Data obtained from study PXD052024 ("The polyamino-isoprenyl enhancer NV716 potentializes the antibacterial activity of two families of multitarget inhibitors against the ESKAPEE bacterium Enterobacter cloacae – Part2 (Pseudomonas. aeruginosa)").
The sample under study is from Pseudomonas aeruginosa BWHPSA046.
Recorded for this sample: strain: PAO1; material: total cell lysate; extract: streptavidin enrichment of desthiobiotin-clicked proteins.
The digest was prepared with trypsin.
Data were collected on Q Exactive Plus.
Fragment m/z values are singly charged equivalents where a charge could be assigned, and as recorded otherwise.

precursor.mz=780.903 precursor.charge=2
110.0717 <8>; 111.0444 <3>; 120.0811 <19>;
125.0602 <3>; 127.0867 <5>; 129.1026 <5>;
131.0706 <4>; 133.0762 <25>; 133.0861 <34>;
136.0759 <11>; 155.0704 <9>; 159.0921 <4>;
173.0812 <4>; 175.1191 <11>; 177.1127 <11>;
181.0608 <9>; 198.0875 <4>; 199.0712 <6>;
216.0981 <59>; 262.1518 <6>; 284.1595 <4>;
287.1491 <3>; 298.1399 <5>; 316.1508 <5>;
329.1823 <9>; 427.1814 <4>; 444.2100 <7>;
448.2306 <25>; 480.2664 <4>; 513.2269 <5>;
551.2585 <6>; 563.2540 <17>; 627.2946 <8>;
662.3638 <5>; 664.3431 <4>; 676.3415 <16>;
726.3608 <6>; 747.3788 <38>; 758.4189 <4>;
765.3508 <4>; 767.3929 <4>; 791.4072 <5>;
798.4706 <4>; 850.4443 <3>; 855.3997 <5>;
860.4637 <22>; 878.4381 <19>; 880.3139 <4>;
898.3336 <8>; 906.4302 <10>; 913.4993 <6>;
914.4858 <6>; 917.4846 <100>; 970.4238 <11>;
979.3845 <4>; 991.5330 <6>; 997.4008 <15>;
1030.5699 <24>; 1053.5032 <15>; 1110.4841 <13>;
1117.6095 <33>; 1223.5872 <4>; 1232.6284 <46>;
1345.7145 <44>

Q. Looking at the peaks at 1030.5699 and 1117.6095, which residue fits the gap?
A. Measured gap 87.0396 versus residue mass 87.0320: a match to serine (S).

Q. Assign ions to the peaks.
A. 175.12 -> y1, 262.15 -> y2, 448.23 -> y3, 563.25 -> y4, 676.34 -> y5, 747.38 -> y6, 860.46 -> y7, 917.48 -> y8, 1030.57 -> y9, 1117.61 -> y10, 1232.63 -> y11, 1345.71 -> y12, 216.10 -> b2, 329.18 -> b3, 444.21 -> b4, 198.09 -> b2-H2O, 199.07 -> b2-NH3, 427.18 -> b4-NH3, 513.23 -> b5-H2O, 627.29 -> b6-NH3, 298.14 -> internal LDS-H2O, 316.15 -> internal LDS, 159.09 -> immonium W

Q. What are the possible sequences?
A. SQLDSLGLAIDWSR
Assignment confidence: very high, 99%

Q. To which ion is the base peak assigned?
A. m/z 917.4846 is assigned as y8, that is, the last 8 residues (GLAIDWSR), charge 1+.

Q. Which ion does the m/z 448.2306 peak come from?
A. You are looking at y3 at m/z 448.2306, which corresponds to the last 3 residues (WSR), charge 1+.

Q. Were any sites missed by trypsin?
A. There are none.